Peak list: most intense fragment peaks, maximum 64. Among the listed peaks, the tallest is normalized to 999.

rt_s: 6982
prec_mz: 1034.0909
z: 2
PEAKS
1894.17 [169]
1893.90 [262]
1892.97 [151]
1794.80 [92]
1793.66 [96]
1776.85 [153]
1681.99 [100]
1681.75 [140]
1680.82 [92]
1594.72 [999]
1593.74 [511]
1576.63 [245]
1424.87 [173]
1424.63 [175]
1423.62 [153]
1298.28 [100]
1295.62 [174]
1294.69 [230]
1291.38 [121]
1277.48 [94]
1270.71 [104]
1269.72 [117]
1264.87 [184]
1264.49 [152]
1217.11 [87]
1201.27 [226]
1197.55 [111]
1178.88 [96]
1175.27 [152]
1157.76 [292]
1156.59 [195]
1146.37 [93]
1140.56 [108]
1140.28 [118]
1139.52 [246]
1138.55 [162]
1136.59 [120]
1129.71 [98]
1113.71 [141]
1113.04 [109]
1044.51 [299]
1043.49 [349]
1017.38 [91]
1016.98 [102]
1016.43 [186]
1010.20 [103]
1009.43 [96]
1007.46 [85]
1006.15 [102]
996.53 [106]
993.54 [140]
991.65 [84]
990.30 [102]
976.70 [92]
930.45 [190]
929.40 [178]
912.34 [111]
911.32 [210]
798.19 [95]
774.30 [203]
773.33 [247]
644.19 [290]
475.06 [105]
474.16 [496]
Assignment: SGLVEALQLLNGVEGISIVR
Est. probability: 0.99
Other possibilities: nothing close
Mods: none
Theoretical neutral mass: 2066.1736 Da
Precursor mass error: -3.0 ppm
Intensity explained: 41%
Bond coverage: 9 of 19
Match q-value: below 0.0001
Precursor neutral mass: 2066.167 Da
Order not shown by the fragments: S1-Q8, G12-V13, G15-I16, I18-V19
Fragment matches:
  474.16 y(4)
  475.06 y(4) 13C
  644.19 y(6)
  773.33 y(7)
  798.19 b(8)
  911.32 b(9)
  912.34 b(9) 13C
  929.40 y(9)
  996.53 a(10)
  1007.46 b(10)-NH3
  1043.49 y(10)
  1138.55 b(11)
  1139.52 y(11)-NH3
  1156.59 y(11)
  1269.72 y(12)
  1270.71 y(12) 13C
  1294.69 b(13)
  1295.62 b(13) 13C
  1423.62 b(14)
  1593.74 b(16)
  1680.82 b(17)
  1776.85 b(18)-NH3
  1892.97 b(19)

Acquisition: Biological source: Rhizobium cf. leguminosarum. Conditions of this sample: material: whole cell lysate; treatment: sulfoquinovose. Protein digestion was performed with trypsin. Acquisition details: instrument LTQ Orbitrap Elite, fragmentation CID. MS2 resolution: low (0.5 m/z tolerance).